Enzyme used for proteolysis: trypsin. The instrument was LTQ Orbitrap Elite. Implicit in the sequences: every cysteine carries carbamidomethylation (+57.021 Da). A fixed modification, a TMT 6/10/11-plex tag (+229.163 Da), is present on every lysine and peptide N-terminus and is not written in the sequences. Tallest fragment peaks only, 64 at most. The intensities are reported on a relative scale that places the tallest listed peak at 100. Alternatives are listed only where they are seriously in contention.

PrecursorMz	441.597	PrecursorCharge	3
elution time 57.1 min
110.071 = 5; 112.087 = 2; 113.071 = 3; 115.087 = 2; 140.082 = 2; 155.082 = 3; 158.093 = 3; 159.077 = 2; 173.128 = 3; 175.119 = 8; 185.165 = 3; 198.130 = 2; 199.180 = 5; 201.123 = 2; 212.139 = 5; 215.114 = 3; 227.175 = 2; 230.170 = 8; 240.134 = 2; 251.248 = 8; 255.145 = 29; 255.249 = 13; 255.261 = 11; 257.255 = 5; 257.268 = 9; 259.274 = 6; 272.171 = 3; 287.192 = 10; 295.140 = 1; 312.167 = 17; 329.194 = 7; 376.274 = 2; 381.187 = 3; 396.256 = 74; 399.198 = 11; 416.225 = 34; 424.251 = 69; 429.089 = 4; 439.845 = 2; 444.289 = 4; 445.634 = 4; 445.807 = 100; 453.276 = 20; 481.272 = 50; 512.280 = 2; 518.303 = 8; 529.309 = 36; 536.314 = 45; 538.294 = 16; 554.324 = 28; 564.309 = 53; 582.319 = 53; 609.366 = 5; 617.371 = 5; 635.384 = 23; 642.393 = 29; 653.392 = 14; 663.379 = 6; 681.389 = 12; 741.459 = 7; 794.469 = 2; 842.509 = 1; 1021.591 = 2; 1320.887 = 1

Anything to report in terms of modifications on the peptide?
No reportable modification.

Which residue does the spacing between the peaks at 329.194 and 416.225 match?
The interval measures 87.031 and matches serine (S), residue mass 87.032.

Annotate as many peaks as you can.
110.07 (imm(H)) | 112.09 (imm(R-NH3)) | 155.08 (int. GP) | 158.09 (y1-NH3) | 159.08 (int. GT) | 173.13 (int. TV-CO) | 175.12 (y1) | 199.18 (int. LL-CO) | 201.12 (int. TV) | 227.18 (int. LL) | 230.17 (intact tag) | 255.15 (y2-NH3) | 272.17 (y2) | 287.19 (b1) | 312.17 (y3-NH3) | 329.19 (y3) | 396.26 (a2) | 399.20 (y4-NH3) | 416.23 (y4) | 424.25 (b2) | 453.28 (a3) | 481.27 (b3) | 512.28 (y5-NH3) | 529.31 (y5) | 554.32 (a4) | 564.31 (b4-H2O) | 582.32 (b4) | 642.39 (y6) | 653.39 (a5) | 663.38 (b5-H2O) | 681.39 (b5) | 741.46 (y7) | 794.47 (b6) | 842.51 (y8)

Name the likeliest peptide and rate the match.
1. GHGTVLLSGPR | high

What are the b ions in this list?
b1, b2, b3, b4, b5 and b6.

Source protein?
Ribosomal protein L18 (A0A3Q2CMU1), residues 134 to 144 (other genes whose proteins hold it: 1).

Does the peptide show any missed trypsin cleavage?
No.